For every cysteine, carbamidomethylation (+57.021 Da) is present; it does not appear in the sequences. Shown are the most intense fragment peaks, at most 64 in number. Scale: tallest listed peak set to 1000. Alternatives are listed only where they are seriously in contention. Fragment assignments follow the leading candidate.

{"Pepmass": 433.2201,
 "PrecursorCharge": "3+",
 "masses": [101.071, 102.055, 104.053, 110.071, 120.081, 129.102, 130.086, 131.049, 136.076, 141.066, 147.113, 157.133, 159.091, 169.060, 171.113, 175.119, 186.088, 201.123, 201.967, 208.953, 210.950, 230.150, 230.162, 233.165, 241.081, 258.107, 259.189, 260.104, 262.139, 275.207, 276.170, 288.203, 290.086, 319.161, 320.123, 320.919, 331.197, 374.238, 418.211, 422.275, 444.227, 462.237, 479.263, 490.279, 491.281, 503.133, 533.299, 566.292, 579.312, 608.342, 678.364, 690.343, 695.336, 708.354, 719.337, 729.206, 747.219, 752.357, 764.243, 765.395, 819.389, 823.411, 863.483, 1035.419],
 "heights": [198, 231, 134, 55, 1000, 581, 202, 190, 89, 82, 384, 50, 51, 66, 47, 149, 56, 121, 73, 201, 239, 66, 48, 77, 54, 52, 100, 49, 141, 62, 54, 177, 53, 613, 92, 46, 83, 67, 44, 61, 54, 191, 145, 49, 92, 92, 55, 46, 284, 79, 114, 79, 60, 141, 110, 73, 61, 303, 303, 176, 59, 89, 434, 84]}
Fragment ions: 147.113 -> y1+ +K | 262.139 -> y2+ +D | 319.161 -> y3+ +G | 579.312 -> y5+ +FL | 708.354 -> y6+ +E | 230.150 -> b2+ +KT | 331.197 -> b3+ +T | 462.237 -> b4+ +M | 719.337 -> b6+ +QE | 129.102 -> y1-H2O+ | 130.086 -> y1-NH3+ | 690.343 -> y6-H2O+ | 819.389 -> y7-NH3+ | 444.227 -> b4-H2O+ | 101.071 -> Imm-Q | 102.055 -> Imm-E | 104.053 -> Imm-M | 120.081 -> Imm-F
Best match: KTTMQEFLGDK
Reliability: 99%
PTMs: none; Formula: C56H92N14O19S; Share of listed intensity explained: 49%; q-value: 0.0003; Precursor neutral mass: 1296.638 Da

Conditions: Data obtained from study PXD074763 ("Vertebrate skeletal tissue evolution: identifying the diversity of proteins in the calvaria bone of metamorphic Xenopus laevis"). Organism(s): Xenopus laevis. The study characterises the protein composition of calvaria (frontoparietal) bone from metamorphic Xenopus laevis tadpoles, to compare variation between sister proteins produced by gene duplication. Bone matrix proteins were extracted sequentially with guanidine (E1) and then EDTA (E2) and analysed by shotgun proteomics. Experimental condition: material: calvaria bone (frontoparietal); time: stage NF60 (metamorphic tadpole). Digestion protease: trypsin. Instrument of acquisition: Q Exactive HF-X. Processing: isotope clusters collapsed and converted to charge 1; other peaks left as measured.